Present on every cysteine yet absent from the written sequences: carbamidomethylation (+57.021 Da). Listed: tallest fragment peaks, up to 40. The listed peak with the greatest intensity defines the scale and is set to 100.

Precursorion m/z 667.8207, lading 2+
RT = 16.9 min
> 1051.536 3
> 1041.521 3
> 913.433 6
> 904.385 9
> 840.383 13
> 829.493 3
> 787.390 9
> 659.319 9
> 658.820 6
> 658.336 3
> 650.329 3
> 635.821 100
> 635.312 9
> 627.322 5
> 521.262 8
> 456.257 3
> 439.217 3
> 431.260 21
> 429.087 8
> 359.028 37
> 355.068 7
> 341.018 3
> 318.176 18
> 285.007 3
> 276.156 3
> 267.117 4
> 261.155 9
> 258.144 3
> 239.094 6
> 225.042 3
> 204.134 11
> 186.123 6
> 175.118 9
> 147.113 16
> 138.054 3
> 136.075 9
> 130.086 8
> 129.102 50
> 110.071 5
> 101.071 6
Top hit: GRIEGM[Oxidation]EDIGGGK - confident
Mods: oxidation on M6
Formula: C53H91N17O21S
Mass error: -2.1 ppm
Share of listed intensity explained: 62%
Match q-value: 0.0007
Order not fixed by the main ion series: G1-E4, G5-D8
Ions assigned:
> 1051.536 3 = ?
> 1041.521 3 = ?
> 913.433 6 = ?
> 904.385 9 = b8
> 840.383 13 = b8-CH4SO
> 829.493 3 = ?
> 787.390 9 = ?
> 659.319 9 = parent-H2O++ isotope
> 658.820 6 = parent-H2O++
> 658.336 3 = ?
> 650.329 3 = ?
> 635.821 100 = parent-CH4SO++
> 635.312 9 = ?
> 627.322 5 = ?
> 521.262 8 = ?
> 456.257 3 = b4
> 439.217 3 = ?
> 431.260 21 = y5
> 429.087 8 = ?
> 359.028 37 = ?
> 355.068 7 = ?
> 341.018 3 = ?
> 318.176 18 = y4
> 285.007 3 = ?
> 276.156 3 = ?
> 267.117 4 = ?
> 261.155 9 = y3
> 258.144 3 = ?
> 239.094 6 = ?
> 225.042 3 = ?
> 204.134 11 = y2
> 186.123 6 = y2-H2O
> 175.118 9 = ?
> 147.113 16 = y1
> 138.054 3 = ?
> 136.075 9 = ?
> 130.086 8 = y1-NH3
> 129.102 50 = y1-H2O
> 110.071 5 = ?
> 101.071 6 = ?

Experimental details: Protease: trypsin.